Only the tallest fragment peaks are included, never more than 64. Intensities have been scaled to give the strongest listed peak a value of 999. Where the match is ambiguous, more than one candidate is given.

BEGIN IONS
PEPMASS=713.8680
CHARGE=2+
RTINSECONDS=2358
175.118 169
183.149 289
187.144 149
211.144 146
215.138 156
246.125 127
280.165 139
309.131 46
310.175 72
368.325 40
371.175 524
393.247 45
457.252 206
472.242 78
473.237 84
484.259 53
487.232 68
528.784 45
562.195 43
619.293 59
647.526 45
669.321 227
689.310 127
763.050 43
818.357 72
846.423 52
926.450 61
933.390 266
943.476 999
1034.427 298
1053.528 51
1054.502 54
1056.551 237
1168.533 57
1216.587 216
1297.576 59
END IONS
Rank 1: PIC[Carbamidomethyl]LPC[Carbamidomethyl]TKPANR
Confidence in the match: 99%
PTMs: carbamidomethylation on C3 and carbamidomethylation on C6 | Elemental formula: C60H103N19O17S2 | Precursor error: -0.4 ppm | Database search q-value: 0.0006 | Protein's organism: Salmo salar | Neutral mass: 1425.721 Da | Order not fixed by the main ion series: P1-I2, C6-K8, P9-N11
Peak labels:
m/z 175.118: y(1)
m/z 183.149: a(2)
m/z 211.144: b(2)
m/z 371.175: b(3)
m/z 457.252: y(4)
m/z 472.242: y(8)++
m/z 484.259: b(4)
m/z 487.232: int PC[Carbamidomethyl]TK
m/z 528.784: y(9)++
m/z 846.423: y(7)
m/z 926.450: y(8)-NH3
m/z 943.476: y(8)
m/z 1056.551: y(9)
m/z 1216.587: y(10)

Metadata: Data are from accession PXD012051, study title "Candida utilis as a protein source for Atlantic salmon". The biological source of the sample is Salmo salar. Atlantic salmon were fed a fishmeal control diet or diets with soybean meal and/or Candida utilis yeast to study distal intestine responses and plasma proteome changes. Plasma from four fish per diet (fishmeal, soybean meal, soybean meal plus 200 g/kg C. utilis, fishmeal plus 200 g/kg C. utilis) was sampled after 30 days of feeding and analysed by label-free proteomics. Conditions of this sample: material: blood plasma. Protein digestion was performed with trypsin. The peptides were measured on Q Exactive.